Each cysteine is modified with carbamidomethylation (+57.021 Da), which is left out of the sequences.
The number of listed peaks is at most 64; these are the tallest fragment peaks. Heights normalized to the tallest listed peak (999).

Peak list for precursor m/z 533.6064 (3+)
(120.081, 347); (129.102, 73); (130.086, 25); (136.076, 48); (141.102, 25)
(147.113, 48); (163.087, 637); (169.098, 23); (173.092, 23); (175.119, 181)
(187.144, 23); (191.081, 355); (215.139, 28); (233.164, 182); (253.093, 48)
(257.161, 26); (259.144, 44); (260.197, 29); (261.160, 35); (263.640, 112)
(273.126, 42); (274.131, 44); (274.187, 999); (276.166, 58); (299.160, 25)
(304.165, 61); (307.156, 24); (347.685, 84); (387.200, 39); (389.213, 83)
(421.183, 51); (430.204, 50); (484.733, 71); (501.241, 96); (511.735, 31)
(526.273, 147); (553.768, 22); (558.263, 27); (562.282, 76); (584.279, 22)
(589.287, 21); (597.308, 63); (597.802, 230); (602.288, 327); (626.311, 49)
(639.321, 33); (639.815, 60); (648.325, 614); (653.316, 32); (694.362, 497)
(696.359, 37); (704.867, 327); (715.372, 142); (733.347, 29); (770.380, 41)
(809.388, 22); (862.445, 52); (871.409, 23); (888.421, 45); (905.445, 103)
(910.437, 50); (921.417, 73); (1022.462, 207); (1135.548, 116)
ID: [Carbamyl]-FLTAGRTDPAHDVR
P(correct): 0.99
Modifications: carbamylation on the N-terminus
Theoretical neutral mass: 1597.7961 Da
Mass error: +0.8 ppm
Protein: Collagen alpha-1(VI) chain (COL6A1, P12109)
Organism: Homo sapiens
Labelled peaks: 120.081 [F immonium], 141.102 [int. PA-CO], 163.087 [a1], 169.098 [int. PA], 173.092 [int. TA], 175.119 [y1], 187.144 [int. LT-CO], 191.081 [b1], 215.139 [int. LT], 253.093 [int. HD], 257.161 [y2-NH3], 263.640 [y4++], 274.187 [y2], 299.160 [y5++], 304.165 [b2], 347.685 [y6++], 387.200 [b3-H2O], 389.213 [y3], 421.183 [int. DPAH], 430.204 [int. GRTD], 526.273 [y4], 553.768 [y10-NH3++], 562.282 [y10++], 589.287 [y11-NH3++], 597.308 [y5], 597.802 [y11++], 639.321 [y12-H2O++], 639.815 [y12-NH3++], 648.325 [y12++], 694.362 [y6], 696.359 [y13-NH3++], 704.867 [y13++], 809.388 [y7], 888.421 [b8-NH3], 905.445 [b8], 910.437 [y8]

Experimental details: Origin (species): Homo sapiens. Conditions of this sample: clinical group: histologically normal; time: fetal; material: testis; extract: basic reversed-phase peptide fractionation; method: basic reversed-phase fractionation, LTQ Orbitrap Elite; fraction: 05. Cleavage enzyme: trypsin. Fragmentation by HCD.